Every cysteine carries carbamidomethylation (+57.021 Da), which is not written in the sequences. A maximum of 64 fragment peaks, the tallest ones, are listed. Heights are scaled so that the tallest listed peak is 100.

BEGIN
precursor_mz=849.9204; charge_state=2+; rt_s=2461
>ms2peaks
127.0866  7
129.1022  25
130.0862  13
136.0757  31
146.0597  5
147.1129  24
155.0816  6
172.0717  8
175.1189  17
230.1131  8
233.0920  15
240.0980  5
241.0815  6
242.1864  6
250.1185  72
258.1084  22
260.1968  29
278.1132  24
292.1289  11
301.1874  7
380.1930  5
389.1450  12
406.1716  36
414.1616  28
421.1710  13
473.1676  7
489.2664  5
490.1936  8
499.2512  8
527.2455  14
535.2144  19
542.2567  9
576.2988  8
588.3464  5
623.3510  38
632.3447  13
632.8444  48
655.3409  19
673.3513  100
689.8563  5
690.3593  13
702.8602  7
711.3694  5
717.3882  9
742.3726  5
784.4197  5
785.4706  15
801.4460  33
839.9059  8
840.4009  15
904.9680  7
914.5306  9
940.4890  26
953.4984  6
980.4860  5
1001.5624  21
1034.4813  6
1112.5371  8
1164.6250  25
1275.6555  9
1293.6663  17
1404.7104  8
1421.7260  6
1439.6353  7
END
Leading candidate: NYQEYSIKPSNDIK
Probability correct: 99%
Runners-up: none in contention
Mods: none
Elemental formula: C75H115N19O26
Monoisotopic mass: 1697.8261 Da
Precursor error: +0.1 ppm
Share of listed intensity explained: 66%
Protein: Leucine-rich repeat-containing protein 36 (LRRC36, Q1X8D7)
Protein's organism: Homo sapiens
Explained peaks: y1-H2O (129.10); y1-NH3 (130.09); imm(Y) (136.08); y1 (147.11); QE-CO internal (230.11); QE-H2O internal (240.10); y2-H2O (242.19); a2 (250.12); QE internal (258.11); y2 (260.20); b2 (278.11); YQ internal (292.13); b3-NH3 (389.15); b3 (406.17); PSND internal (414.16); YQE internal (421.17); y4 (489.27); PSNDI internal (527.25); b4 (535.21); y5 (576.30); y6-H2O (655.34); y6 (673.35); y12-NH3++ (702.86); y12++ (711.37); y7-NH3 (784.42); y7 (801.45); y8 (914.53); y9 (1001.56); y10 (1164.63); y11-H2O (1275.66); y11 (1293.67); y12-NH3 (1404.71); y12 (1421.73); b12 (1439.64)

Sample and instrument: The sample comes from Homo sapiens. Conditions of this sample: clinical group: histologically normal; time: adult; material: testis; extract: basic reversed-phase peptide fractionation; method: basic reversed-phase fractionation, LTQ Orbitrap Elite; fraction: 24. The sample was digested using trypsin. Precursor fragmentation: HCD.